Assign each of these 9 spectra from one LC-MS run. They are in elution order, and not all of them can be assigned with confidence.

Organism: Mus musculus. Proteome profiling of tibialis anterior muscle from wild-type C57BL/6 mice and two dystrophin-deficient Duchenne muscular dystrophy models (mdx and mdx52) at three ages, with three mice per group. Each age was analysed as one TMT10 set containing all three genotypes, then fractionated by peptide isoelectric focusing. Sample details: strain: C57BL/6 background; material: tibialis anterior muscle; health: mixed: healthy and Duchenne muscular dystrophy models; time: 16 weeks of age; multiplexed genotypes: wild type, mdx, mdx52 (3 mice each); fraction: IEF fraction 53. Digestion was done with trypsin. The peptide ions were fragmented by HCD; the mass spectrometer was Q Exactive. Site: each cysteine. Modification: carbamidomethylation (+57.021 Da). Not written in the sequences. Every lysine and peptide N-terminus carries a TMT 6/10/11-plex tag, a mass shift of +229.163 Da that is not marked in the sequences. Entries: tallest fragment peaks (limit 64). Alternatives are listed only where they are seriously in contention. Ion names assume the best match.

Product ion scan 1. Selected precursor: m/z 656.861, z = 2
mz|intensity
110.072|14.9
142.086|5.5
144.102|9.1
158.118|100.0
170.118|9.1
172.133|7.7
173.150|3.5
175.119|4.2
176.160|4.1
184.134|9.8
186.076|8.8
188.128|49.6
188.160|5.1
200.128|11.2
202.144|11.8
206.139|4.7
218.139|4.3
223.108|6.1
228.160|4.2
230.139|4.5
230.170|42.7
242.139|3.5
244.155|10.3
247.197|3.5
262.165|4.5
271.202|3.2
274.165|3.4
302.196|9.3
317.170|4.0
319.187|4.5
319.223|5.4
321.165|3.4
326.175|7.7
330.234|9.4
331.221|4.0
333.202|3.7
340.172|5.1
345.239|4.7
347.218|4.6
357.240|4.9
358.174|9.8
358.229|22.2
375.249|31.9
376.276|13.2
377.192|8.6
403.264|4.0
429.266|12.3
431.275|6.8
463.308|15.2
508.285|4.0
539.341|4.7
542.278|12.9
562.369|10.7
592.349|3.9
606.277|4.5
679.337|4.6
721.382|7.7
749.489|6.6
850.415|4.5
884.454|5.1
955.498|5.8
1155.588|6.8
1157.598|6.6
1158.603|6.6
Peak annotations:
376.276 → y1 +K
463.308 → y2 +S
592.349 → y3 +Q(deam)
884.454 → y5 +YE
955.498 → y6 +A
358.229 → b1 +Q
429.266 → b2 +A
850.415 → b5 +YEQ(deam)
330.234 → a1
230.170 → tag ion
Leading candidate: QAYEQ(deam)SK
Estimated probability: 99%
Mods: deamidation on Q5 | Elemental formula: C52[13C]8H95N11[15N]2O19

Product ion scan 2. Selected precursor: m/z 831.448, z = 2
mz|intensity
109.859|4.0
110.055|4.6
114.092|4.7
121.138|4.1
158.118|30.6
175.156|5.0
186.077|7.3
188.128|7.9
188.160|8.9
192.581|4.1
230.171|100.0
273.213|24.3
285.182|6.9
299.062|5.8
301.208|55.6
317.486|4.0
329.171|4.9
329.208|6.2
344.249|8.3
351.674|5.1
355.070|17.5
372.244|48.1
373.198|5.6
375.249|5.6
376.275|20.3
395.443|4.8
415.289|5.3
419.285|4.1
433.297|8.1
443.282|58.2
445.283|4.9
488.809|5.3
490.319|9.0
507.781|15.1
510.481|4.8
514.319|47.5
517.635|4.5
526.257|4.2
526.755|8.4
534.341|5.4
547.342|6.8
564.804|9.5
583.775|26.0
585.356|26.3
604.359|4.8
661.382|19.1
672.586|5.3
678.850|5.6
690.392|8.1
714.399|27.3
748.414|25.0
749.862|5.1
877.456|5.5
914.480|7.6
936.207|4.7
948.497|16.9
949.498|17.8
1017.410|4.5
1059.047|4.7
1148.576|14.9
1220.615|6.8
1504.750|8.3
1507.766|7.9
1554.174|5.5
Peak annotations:
376.275 → y1 +K
433.297 → y2 +G
490.319 → y3 +G
547.342 → y4 +G
604.359 → y5 +G
661.382 → y6 +G
748.414 → y7 +S
877.456 → y8 +E
948.497 → y9 +A
1148.576 → y11 +AE
301.208 → b1 +A
372.244 → b2 +A
443.282 → b3 +A
514.319 → b4 +A
585.356 → b5 +A
714.399 → b6 +E
914.480 → b8 +AE
273.213 → a1
344.249 → a2
415.289 → a3
230.171 → tag ion
949.498 → y9 M+1
Leading candidate: AAAAAEAESGGGGGK
Estimated probability: 99%
Mods: only the fixed ones | Elemental formula: C63[13C]8H118N18[15N]2O25

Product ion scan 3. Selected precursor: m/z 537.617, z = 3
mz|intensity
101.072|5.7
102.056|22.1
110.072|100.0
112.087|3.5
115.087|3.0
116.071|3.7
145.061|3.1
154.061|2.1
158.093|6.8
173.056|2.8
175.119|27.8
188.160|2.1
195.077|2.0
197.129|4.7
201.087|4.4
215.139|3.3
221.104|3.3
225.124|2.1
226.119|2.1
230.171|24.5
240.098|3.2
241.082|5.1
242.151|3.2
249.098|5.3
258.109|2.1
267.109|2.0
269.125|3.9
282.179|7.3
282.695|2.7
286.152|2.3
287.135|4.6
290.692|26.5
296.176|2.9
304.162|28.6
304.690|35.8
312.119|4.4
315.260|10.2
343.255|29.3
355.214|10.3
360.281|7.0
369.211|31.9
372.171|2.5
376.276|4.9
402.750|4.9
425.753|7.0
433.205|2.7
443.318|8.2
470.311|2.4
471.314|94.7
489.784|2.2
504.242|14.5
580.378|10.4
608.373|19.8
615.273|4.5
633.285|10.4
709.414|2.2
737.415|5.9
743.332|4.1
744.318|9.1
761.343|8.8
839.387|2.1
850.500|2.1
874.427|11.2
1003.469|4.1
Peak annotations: no ion series assigned
Leading candidate: none found

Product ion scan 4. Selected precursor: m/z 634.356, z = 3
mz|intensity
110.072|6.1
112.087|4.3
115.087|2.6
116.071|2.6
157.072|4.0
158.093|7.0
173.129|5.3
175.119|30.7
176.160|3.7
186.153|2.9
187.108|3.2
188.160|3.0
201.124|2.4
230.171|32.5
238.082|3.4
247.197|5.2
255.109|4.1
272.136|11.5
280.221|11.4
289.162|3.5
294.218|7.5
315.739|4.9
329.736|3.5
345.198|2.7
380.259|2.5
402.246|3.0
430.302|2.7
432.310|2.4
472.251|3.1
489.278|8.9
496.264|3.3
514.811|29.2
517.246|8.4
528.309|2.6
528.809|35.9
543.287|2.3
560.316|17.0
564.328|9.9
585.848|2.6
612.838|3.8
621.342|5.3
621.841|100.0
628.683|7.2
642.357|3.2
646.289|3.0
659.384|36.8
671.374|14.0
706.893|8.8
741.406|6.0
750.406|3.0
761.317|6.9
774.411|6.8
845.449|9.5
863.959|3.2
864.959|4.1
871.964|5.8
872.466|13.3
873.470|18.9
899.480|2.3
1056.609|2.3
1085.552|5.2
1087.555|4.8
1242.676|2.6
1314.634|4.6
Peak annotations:
175.119 → y1 +R
289.162 → y2 +N
402.246 → y3 +L
489.278 → y4 +S
560.316 → y5 +A
659.384 → y6 +V
774.411 → y7 +D
845.449 → y8 +A
1314.634 → y13
294.218 → b1^2+ +K
329.736 → b2^2+ +A
380.259 → b3^2+ +T
1056.609 → b6 +D(-h2o)AE
528.809 → b6^2+
564.328 → b7^2+ +A
1242.676 → b8 +D
621.841 → b8^2+
671.374 → b9^2+ +V
706.893 → b10^2+ +A
750.406 → b11^2+ +S
158.093 → y1-NH3
272.136 → y2-NH3
472.251 → y4-NH3
543.287 → y5-NH3
642.357 → y6-NH3
612.838 → b8-H2O^2+
741.406 → b11-H2O^2+
628.683 → precursor-NH3^3+
173.129 → int SL-CO
201.124 → int SL
112.087 → Imm-R-NH3
230.171 → tag ion
Leading candidate: KATD(-h2o)AEADVASLNR
Estimated probability: 75%
Lower-ranked matches: KATDAE(-h2o)ADVASLNR, 10%

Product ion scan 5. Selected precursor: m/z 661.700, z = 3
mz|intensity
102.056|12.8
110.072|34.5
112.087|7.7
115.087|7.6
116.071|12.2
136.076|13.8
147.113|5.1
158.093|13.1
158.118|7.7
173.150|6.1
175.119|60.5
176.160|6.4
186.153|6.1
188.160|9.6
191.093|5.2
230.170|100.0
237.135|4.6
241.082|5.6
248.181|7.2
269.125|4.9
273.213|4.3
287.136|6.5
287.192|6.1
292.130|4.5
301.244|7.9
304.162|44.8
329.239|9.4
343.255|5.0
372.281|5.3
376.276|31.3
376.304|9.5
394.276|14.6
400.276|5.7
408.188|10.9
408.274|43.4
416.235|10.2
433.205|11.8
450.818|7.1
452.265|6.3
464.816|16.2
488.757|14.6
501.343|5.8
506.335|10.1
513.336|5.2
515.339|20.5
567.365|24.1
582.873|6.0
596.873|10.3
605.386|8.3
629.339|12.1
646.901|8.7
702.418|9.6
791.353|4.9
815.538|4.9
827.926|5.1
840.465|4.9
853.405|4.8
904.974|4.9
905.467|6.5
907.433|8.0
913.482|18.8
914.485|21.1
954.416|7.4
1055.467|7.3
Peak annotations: no ion series assigned
Leading candidate: unknown

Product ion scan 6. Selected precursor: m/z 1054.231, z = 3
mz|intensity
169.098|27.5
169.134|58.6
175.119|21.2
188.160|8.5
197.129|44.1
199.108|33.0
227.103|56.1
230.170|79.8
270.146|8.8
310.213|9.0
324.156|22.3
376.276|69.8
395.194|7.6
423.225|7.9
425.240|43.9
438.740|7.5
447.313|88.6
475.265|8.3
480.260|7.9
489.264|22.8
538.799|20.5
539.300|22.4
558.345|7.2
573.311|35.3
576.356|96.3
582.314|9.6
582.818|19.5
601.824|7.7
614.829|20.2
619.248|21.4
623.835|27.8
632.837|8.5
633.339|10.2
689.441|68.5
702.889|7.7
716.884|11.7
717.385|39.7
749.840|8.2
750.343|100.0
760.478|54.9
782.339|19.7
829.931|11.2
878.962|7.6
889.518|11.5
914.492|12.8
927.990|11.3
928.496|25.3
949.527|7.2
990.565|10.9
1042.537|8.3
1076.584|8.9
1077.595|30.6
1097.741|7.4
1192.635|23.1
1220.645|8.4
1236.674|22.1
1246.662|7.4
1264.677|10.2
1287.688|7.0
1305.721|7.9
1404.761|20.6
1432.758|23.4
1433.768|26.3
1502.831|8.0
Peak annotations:
376.276 → y1 +K
447.313 → y2 +A
576.356 → y3 +E
689.441 → y4 +I
760.478 → y5 +A
889.518 → y6 +E
990.565 → y7 +T
1077.595 → y8 +S
539.300 → y8^2+
1192.635 → y9 +D
1305.721 → y10 +I
702.889 → y11^2+ +V
438.740 → b6^2+
489.264 → b7^2+ +T
1076.584 → b8 +V
538.799 → b8^2+
582.314 → b9^2+ +S
1264.677 → b10 +T
632.837 → b10^2+
1432.758 → b12 +PA
716.884 → b12^2+
829.931 → b14^2+ +PE
927.990 → b16^2+ +PV
558.345 → y3-H2O
1287.688 → y10-H2O
480.260 → b7-H2O^2+
573.311 → b9-H2O^2+
1246.662 → b10-H2O
623.835 → b10-H2O^2+
1236.674 → a10
1404.761 → a12
169.098 → int PA
169.134 → int PV-CO
197.129 → int PV
199.108 → int TP
227.103 → int PE
270.146 → int TPA
310.213 → int PVI
324.156 → int PEP
395.194 → int PAPE
423.225 → int PEPV
425.240 → int PVID
230.170 → tag ion
582.818 → b9^2+ M+1
633.339 → b10^2+ M+1
717.385 → b12^2+ M+1
928.496 → b16^2+ M+1
1433.768 → b12 M+1
Leading candidate: RSSTSQTVSTPAPEPVIDSTEAIEAK via the M+1 peak
Estimated probability: 99%
Mods: only the fixed ones | Elemental formula: C129[13C]8H229N33[15N]2O49

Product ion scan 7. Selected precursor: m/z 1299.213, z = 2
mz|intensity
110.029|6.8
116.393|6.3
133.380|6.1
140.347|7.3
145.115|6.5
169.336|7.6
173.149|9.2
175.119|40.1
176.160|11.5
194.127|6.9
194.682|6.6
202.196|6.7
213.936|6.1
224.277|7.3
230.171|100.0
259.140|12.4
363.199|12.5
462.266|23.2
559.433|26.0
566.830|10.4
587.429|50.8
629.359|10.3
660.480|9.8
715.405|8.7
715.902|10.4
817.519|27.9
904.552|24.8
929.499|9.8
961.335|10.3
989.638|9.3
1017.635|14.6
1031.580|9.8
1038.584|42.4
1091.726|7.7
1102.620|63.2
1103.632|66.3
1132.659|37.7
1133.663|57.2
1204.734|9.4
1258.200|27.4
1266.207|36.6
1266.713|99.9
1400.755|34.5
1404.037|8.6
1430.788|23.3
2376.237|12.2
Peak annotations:
175.119 → y1 +R
363.199 → y3 +ST
462.266 → y4 +V
1031.580 → y10
1102.620 → y11 +A
587.429 → b1 +K
817.519 → b3 +TE
904.552 → b4 +S
1017.635 → b5 +I
1132.659 → b6 +D
259.140 → y2-NH3
559.433 → a1
660.480 → a2
989.638 → a5
1266.207 → precursor-CH4SO^2+
230.171 → tag ion
1103.632 → y11 M+1
1133.663 → b6 M+1
1266.713 → precursor-CH4SO^2+ M+1
Leading candidate: KTESIDVM(ox)DAVGSNIVVSTR via the M+2 peak
Estimated probability: 99%
Mods: oxidation on M8 | Elemental formula: C104[13C]8H193N27[15N]2O38S

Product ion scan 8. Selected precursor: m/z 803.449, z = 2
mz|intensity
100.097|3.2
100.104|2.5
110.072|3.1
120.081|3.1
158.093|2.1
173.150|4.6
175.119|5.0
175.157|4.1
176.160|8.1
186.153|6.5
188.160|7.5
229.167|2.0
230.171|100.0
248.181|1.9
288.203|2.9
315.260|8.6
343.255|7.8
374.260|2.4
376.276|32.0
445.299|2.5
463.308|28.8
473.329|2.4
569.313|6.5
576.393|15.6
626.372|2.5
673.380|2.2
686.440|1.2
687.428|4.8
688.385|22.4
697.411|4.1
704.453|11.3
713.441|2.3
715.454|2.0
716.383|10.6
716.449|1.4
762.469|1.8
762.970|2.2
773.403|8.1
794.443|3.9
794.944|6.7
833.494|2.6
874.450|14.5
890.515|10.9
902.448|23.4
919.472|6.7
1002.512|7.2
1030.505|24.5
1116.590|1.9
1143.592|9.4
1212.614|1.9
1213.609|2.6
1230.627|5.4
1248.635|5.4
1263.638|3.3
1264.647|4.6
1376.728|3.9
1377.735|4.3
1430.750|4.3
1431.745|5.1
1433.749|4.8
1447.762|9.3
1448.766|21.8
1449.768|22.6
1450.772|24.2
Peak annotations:
376.276 → y1 +K
463.308 → y2 +S
576.393 → y3 +L
704.453 → y4 +Q
833.494 → y5 +E
890.515 → y6 +G
1263.638 → y9 +D(-h2o)EF
343.255 → b1 +L
569.313 → b3 +D(-h2o)E
716.383 → b4 +F
773.403 → b5 +G
902.448 → b6 +E
1030.505 → b7 +Q
1143.592 → b8 +L
1230.627 → b9 +S
445.299 → y2-H2O
686.440 → y4-H2O
687.428 → y4-NH3
1212.614 → b9-H2O
315.260 → a1
688.385 → a4
874.450 → a6
1002.512 → a7
794.443 → precursor-H2O^2+
120.081 → Imm-F
230.171 → tag ion
794.944 → precursor-H2O^2+ M+1
1213.609 → b9-H2O M+1
1264.647 → y9 M+1
Leading candidate: LD(-h2o)EFGEQLSK
Estimated probability: 80%
Lower-ranked matches: LDE(-h2o)FGEQLSK, 10%

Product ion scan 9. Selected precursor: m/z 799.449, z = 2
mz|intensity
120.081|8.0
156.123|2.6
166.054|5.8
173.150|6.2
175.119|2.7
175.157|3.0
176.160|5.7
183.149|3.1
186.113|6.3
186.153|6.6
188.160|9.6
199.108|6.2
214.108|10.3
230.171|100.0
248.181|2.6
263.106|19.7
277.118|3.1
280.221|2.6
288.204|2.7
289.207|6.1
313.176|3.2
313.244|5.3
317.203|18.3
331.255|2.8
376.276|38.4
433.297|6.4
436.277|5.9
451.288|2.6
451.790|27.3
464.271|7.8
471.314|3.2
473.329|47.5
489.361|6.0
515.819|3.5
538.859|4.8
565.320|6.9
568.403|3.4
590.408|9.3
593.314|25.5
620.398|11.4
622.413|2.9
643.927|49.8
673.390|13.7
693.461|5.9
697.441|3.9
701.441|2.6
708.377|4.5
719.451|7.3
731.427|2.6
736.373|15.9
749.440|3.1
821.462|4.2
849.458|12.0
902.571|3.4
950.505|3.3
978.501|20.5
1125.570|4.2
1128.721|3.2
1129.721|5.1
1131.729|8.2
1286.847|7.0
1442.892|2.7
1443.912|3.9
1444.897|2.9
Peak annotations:
376.276 → y1 +K
473.329 → y2 +P
620.398 → y3 +F
749.440 → y4 +E
317.203 → b1 +S
464.271 → b2 +F
593.314 → b3 +E
736.373 → b4 +E(me)
849.458 → b5 +L
978.501 → b6 +E
1125.570 → b7 +F
731.427 → y4-H2O
289.207 → a1
436.277 → a2
565.320 → a3
708.377 → a4
821.462 → a5
950.505 → a6
120.081 → Imm-F
230.171 → tag ion
Leading candidate: SFEE(me)LEFPK
Estimated probability: 90%
Mods: methylation on E4 | Elemental formula: C70[13C]8H118N12[15N]2O21